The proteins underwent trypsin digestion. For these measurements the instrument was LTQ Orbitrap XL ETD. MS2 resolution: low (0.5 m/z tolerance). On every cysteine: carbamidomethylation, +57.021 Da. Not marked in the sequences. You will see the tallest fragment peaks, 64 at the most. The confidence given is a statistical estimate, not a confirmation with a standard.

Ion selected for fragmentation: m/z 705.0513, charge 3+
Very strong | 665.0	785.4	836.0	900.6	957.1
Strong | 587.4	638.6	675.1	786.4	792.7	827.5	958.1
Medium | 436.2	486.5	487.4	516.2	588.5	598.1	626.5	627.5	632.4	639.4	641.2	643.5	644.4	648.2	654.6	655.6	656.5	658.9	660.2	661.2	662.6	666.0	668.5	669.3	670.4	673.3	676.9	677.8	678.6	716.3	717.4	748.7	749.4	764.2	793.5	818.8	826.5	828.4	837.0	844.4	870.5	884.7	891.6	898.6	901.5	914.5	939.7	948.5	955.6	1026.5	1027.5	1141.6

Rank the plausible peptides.
GVFRPIDLGADKQEAGIQAK - 0.99

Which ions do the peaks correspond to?
665.0 y13(2+), 785.4 b7, 827.5 y16(2+), 786.4 b7 13C, 587.4 y6, 1026.5 b10, 1141.6 b11, 898.6 b8, 844.4 y8, 884.7 b17(2+), 948.5 b18(2+), 716.3 y7, 764.2 b14(2+), 1027.5 b10 13C, 516.2 y5, 870.5 a8, 588.5 y6 13C

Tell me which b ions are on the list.
b7, b8, b10, b11, b14, b17 and b18.